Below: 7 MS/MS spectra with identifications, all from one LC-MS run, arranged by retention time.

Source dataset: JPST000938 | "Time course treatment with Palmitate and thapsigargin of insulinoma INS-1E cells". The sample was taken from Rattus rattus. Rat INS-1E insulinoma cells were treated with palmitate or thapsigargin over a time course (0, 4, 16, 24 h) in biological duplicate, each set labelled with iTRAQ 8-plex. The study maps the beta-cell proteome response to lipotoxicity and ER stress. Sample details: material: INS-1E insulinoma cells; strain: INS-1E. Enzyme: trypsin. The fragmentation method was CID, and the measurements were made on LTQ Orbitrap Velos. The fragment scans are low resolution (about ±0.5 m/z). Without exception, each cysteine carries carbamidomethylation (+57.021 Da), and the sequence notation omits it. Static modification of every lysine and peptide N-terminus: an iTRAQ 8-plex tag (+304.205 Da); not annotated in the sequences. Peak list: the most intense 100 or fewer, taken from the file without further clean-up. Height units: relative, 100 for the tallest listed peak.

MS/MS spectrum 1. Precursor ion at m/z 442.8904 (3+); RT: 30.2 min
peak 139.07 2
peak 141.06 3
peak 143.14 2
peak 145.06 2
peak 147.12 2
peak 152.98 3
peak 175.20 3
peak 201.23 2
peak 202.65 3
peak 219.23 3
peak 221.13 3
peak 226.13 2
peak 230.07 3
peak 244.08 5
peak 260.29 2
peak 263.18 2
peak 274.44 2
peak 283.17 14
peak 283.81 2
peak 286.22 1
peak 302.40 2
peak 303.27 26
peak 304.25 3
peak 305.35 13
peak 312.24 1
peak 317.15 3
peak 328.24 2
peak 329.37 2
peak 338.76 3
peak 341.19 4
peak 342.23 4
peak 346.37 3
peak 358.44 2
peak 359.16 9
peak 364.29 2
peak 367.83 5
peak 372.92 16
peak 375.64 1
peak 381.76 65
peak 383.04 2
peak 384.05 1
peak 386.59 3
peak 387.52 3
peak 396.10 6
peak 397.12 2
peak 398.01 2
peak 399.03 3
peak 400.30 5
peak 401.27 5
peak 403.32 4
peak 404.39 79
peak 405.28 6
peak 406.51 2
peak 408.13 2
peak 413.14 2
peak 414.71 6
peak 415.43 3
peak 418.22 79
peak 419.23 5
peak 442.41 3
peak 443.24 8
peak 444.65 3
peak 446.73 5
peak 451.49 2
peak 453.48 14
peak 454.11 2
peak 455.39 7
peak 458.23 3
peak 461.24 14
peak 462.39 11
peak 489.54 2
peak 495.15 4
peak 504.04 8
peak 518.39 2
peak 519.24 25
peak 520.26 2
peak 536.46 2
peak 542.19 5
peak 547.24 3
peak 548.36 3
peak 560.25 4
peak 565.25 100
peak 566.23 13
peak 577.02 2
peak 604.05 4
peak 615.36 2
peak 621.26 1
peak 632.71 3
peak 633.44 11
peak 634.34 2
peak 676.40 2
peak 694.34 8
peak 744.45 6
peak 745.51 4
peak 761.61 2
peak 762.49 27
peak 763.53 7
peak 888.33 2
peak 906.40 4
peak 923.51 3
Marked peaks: y1 (175.20), y4^2 (283.17), y2 (303.27), b4-H2O^2 (372.92), b4^2 (381.76), y3-NH3 (401.27), b1 (404.39), b1 iso1 (405.28), y3 (418.22), y3 iso1 (419.23), y7-H2O^2 (453.48), b6-H2O^2 (504.04), b2 (519.24), b2 iso1 (520.26), y4 (565.25), y4 iso1 (566.23), b3 (633.44), b3 iso1 (634.34), y5 (694.34), b4-H2O (744.45), b4 (762.49), b4 iso1 (763.53), y7 (923.51)
Likeliest peptide: VDNEFDQR
Chance of being right: 0.99
Modifications: only the fixed ones
Monoisotopic mass: 1325.6518 Da
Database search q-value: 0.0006

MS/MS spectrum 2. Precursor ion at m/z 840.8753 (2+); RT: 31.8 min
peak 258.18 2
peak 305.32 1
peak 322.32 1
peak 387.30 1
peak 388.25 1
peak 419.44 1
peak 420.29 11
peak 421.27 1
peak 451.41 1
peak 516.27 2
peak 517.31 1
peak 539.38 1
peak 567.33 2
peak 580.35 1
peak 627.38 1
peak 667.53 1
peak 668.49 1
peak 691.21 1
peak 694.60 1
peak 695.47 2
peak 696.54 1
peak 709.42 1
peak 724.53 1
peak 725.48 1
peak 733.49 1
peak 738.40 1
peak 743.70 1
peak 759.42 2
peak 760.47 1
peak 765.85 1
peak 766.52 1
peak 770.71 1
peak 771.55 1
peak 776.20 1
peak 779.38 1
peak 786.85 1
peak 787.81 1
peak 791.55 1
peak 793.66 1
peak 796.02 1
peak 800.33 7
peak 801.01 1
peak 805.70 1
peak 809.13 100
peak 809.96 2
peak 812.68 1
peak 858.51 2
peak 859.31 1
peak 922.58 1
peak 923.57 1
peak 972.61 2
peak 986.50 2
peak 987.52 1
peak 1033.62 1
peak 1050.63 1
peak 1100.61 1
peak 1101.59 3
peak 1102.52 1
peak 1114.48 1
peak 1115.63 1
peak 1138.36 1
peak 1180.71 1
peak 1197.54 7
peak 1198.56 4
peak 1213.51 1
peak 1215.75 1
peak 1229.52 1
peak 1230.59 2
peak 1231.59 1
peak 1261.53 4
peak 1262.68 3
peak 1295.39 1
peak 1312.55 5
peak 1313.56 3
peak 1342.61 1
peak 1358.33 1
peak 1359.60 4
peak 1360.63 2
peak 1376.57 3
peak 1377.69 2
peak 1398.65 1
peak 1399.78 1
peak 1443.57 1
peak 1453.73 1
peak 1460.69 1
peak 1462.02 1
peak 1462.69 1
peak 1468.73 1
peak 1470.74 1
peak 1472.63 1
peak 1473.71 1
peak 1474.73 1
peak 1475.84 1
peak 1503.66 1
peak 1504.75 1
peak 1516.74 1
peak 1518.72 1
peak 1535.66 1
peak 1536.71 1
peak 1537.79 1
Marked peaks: b1 (420.29), b1 iso1 (421.27), b2 (567.33), b3 (695.47), b3 iso1 (696.54), y7 (986.50), y7 iso1 (987.52), b6 (1101.59), b6 iso1 (1102.52), b7 (1230.59), b7 iso1 (1231.59), y9 (1261.53), y9 iso1 (1262.68), b8 (1359.60), b8 iso1 (1360.63)
Likeliest peptide: DFQYNEEEM[+15.9949]R
Chance of being right: 0.90
Modifications: oxidation on M9
Monoisotopic mass: 1679.7404 Da
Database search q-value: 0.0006

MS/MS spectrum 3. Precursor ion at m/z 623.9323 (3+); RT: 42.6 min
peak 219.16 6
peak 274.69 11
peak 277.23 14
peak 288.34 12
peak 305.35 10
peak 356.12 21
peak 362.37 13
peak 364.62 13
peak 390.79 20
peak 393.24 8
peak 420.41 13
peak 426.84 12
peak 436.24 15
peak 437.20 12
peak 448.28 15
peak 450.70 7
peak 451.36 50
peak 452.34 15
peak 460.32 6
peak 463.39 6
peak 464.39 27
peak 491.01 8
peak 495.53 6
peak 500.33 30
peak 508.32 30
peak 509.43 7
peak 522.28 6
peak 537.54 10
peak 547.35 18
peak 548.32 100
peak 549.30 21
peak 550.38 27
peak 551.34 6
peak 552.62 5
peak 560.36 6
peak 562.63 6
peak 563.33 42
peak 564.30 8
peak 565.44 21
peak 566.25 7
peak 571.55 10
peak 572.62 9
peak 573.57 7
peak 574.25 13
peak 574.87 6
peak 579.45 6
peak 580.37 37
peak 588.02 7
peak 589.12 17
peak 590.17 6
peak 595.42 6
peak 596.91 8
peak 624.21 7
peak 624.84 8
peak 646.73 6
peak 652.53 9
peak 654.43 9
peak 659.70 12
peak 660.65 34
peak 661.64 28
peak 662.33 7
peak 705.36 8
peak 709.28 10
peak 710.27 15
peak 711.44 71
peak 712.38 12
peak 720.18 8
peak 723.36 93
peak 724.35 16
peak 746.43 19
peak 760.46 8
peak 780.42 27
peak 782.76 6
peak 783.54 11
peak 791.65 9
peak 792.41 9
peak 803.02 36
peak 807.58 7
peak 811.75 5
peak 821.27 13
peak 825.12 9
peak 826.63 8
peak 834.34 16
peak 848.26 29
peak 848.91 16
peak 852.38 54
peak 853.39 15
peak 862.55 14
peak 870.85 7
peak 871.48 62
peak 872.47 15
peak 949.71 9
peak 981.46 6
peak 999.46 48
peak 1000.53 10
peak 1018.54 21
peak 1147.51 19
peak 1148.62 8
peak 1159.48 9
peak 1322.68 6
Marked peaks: y2 (288.34), y5^2 (362.37), b1 (420.41), y6^2 (426.84), y3 (448.28), y7^2 (500.33), b2 (548.32), b2 iso1 (549.30), y4 (563.33), y4 iso1 (564.30), b6-H2O^2 (565.44), b6^2 (574.25), y8^2 (580.37), b7^2 (654.43), y5-H2O (705.36), b3 (711.44), b3 iso1 (712.38), y5 (723.36), y5 iso1 (724.35), y6-H2O (834.34), y6 (852.38), y6 iso1 (853.39), b4 (871.48), b4 iso1 (872.47), y7-H2O (981.46), y7 (999.46), b5 (1018.54), b6 (1147.51), b6 iso1 (1148.62), y8 (1159.48), y9 (1322.68)
Likeliest peptide: DQYCFECDCIR
Chance of being right: 0.99
Modifications: only the fixed ones
Monoisotopic mass: 1868.7798 Da
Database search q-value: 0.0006

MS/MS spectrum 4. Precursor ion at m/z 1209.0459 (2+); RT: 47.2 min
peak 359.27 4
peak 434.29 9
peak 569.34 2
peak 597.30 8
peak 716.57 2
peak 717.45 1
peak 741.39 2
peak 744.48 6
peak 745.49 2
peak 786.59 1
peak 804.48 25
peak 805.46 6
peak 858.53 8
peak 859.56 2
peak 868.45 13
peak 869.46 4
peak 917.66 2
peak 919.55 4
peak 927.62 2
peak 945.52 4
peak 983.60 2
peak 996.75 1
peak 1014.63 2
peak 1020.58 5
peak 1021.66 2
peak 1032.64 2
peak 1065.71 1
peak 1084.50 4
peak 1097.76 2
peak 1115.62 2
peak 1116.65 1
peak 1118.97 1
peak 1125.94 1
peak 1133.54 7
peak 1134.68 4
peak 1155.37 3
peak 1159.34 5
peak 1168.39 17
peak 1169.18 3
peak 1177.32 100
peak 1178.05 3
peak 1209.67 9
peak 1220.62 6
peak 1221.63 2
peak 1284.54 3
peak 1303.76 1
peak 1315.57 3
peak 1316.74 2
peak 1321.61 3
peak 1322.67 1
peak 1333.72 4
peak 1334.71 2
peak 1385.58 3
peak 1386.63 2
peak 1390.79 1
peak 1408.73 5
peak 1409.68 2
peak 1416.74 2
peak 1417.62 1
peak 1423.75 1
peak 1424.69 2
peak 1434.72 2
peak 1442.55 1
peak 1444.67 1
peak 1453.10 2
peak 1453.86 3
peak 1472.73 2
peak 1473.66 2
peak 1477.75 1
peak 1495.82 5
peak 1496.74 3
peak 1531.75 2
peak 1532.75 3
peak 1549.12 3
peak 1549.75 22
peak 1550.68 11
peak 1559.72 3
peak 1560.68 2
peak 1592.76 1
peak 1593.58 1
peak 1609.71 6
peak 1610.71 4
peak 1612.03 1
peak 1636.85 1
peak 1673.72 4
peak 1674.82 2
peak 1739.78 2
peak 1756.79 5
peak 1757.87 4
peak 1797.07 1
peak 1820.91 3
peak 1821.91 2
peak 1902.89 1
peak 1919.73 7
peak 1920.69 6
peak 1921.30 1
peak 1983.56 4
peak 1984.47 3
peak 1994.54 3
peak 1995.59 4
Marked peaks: y3 (359.27), b1 (434.29), a2 (569.34), b2 (597.30), a3 (716.57), b3 (744.48), b3 iso1 (745.49), b4 (858.53), b4 iso1 (859.56), y7 (868.45), y7 iso1 (869.46), b5 (945.52), b6-H2O (1014.63), b6 (1032.64), y9 (1084.50), b7-H2O (1115.62), b7 (1133.54), b7 iso1 (1134.68), b8 (1220.62), b8 iso1 (1221.63), y11 (1284.54), b9 (1333.72), b9 iso1 (1334.71), y12 (1385.58), y12 iso1 (1386.63), b10-H2O (1416.74), b10 (1434.72), y13 (1472.73), b11-H2O (1531.75), b11-NH3 (1532.75), b11 (1549.75), b11 iso1 (1550.68), y14 (1559.72), y14 iso1 (1560.68), y15 (1673.72), y15 iso1 (1674.82), y16 (1820.91), y16 iso1 (1821.91)
Likeliest peptide: EYFNSSTSLTDSCM[+15.9949]DLAR
Chance of being right: 0.99
Modifications: oxidation on M14
Monoisotopic mass: 2416.0829 Da
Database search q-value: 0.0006

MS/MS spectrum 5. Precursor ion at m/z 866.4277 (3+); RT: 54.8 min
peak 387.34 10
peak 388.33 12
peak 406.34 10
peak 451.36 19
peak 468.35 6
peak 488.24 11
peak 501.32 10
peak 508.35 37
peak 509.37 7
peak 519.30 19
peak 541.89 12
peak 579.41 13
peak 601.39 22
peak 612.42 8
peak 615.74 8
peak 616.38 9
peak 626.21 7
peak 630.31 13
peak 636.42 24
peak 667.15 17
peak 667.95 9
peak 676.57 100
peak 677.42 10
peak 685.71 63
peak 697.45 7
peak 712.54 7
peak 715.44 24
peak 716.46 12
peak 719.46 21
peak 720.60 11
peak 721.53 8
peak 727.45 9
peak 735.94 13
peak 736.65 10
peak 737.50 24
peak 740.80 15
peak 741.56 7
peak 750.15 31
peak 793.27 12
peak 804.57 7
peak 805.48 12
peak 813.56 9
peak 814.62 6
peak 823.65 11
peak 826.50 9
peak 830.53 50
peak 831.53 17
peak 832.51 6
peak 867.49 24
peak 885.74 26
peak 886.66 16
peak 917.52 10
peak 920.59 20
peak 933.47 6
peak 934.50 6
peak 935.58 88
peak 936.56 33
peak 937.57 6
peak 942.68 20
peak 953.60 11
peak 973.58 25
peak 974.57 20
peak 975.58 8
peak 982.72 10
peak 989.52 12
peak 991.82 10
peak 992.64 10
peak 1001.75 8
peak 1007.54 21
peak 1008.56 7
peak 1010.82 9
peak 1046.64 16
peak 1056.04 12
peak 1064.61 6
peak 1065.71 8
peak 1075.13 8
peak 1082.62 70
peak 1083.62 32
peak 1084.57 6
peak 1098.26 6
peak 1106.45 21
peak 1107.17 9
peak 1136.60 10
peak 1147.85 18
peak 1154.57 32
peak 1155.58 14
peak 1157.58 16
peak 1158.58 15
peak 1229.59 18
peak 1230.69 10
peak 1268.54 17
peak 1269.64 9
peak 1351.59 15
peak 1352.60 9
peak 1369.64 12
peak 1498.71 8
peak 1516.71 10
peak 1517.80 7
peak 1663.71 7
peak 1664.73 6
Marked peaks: y3 (387.34), y4 (488.24), y5 (616.38), y6-H2O (697.45), y6 (715.44), y6 iso1 (716.46), b11^2 (793.27), b4 (826.50), b13^2 or y8 (885.74), b5 (973.58), b5 iso1 (974.57), b15-H2O^2 (982.72), b15^2 (991.82), b16-H2O^2 (1046.64), b17^2 (1106.45), b18^2 (1154.57), b7 (1157.58), b7 iso1 (1158.58)
Likeliest peptide: VFCDFPSPENSQGIVQTPDR
Chance of being right: 0.90
Modifications: only the fixed ones
Monoisotopic mass: 2596.2535 Da
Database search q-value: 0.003

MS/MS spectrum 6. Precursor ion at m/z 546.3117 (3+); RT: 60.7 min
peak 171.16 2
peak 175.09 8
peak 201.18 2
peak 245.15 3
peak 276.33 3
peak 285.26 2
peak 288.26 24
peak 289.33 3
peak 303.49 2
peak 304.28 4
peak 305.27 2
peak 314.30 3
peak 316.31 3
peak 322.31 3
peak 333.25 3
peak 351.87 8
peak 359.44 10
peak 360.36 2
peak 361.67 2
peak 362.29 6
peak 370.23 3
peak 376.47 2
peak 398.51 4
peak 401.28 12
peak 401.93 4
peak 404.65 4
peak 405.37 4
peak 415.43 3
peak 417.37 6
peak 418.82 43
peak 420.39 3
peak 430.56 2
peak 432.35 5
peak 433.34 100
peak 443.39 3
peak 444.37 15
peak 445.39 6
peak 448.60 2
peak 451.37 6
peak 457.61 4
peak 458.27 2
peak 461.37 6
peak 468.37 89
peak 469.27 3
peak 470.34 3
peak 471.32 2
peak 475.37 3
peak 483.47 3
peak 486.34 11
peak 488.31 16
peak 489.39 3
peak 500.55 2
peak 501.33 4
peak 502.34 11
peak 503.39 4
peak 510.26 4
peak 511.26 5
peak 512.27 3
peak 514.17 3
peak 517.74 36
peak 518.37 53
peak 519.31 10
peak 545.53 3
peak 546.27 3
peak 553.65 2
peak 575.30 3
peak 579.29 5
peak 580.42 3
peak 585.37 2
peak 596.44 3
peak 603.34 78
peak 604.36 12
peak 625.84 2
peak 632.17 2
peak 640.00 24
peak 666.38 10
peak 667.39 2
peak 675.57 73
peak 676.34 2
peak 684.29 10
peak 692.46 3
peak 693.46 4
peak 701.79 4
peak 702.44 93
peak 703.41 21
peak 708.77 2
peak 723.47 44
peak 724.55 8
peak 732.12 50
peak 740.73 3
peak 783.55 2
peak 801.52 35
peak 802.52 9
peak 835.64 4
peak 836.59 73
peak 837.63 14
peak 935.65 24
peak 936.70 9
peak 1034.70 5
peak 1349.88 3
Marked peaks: y1 (175.09), y2 (288.26), y6^2 (351.87), y3 (359.44), y3 iso1 (360.36), y7^2 (401.28), b5^2 (418.82), b1 (420.39), b6^2 (468.37), y4-H2O (470.34), y9^2 (486.34), y4 (488.31), y4 iso1 (489.39), b2-H2O (501.33), b2-NH3 (502.34), b2-NH3 iso1 (503.39), b7^2 (517.74), y5-H2O (585.37), y5 (603.34), y5 iso1 (604.36), b9^2 (640.00), b3 or b10-H2O^2 (666.38), b10^2 (675.57), y6 (702.44), y6 iso1 (703.41), b4 (723.47), b4 iso1 (724.55), b11^2 (732.12), y7 (801.52), y7 iso1 (802.52), b5 (836.59), b5 iso1 (837.63), b6 (935.65), b6 iso1 (936.70), b7 (1034.70), b10 (1349.88)
Likeliest peptide: DVFGIVVDEAIR
Chance of being right: 0.99
Modifications: only the fixed ones
Monoisotopic mass: 1635.9139 Da
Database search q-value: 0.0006

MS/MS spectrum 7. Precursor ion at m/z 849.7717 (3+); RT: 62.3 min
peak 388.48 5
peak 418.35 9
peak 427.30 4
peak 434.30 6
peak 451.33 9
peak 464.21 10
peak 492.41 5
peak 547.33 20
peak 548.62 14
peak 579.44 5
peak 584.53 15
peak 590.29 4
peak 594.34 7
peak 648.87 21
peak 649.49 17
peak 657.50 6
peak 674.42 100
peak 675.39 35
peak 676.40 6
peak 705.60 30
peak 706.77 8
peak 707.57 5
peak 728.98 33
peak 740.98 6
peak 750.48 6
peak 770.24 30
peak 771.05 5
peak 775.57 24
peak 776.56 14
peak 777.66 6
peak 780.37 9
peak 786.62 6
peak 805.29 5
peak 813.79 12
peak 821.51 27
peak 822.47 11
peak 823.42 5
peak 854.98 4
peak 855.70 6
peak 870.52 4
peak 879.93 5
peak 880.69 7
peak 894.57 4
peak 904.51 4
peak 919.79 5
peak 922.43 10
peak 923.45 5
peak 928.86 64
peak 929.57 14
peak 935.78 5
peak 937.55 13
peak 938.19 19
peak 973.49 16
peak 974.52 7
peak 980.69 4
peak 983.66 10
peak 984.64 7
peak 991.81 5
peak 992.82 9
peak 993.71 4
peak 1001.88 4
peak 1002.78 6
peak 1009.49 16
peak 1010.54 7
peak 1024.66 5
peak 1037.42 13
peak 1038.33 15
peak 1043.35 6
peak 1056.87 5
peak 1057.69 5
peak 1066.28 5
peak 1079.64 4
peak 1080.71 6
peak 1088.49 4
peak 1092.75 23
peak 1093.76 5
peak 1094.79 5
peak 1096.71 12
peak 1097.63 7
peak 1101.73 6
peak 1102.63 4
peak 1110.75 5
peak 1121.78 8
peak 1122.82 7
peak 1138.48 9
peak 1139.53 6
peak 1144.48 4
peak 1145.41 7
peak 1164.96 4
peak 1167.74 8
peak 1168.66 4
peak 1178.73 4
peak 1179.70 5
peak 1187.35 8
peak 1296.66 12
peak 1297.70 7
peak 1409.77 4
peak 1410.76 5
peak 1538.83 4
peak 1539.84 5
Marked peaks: b1 (434.30), y3 (464.21), b2 (547.33), b8^2 (584.53), b9^2 (648.87), y5 (674.42), y5 iso1 (675.39), b10^2 (705.60), b11^2 (770.24), b12^2 (813.79), y6 (821.51), y6 iso1 (822.47), b5 (870.52), y7 (922.43), y7 iso1 (923.45), b14-H2O^2 (928.86), b14^2 (937.55), b6 (983.66), b6 iso1 (984.64), y8 (1009.49), y8 iso1 (1010.54), y18^2 (1057.69), b7 (1096.71), b7 iso1 (1097.63), y9 (1138.48), y9 iso1 (1139.53), b8 (1167.74), b8 iso1 (1168.66), b9 (1296.66), b9 iso1 (1297.70), b10 (1409.77), b11 (1538.83)
Likeliest peptide: ELPPELLAEIESTM[+15.9949]PLCER
Chance of being right: 0.99
Modifications: oxidation on M14
Monoisotopic mass: 2546.2915 Da
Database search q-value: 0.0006